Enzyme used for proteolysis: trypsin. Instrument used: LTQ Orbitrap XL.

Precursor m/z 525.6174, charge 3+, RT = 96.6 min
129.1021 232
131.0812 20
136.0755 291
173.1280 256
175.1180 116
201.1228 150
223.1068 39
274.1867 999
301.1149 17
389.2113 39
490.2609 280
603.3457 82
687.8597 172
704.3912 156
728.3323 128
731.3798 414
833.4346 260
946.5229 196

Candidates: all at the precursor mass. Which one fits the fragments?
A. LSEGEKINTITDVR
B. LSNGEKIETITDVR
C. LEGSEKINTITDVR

Pick B, LSNGEKIETITDVR.

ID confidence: secure, 99%
Labelled peaks:
173.1280	a_2+
175.1180	y_1+
201.1228	b_2+
274.1867	y_2+
301.1149	NGE internal
389.2113	y_3+
490.2609	y_4+
603.3457	y_5+
687.8597	y_12++
704.3912	y_6+
731.3798	y_13++
833.4346	y_7+
946.5229	y_8+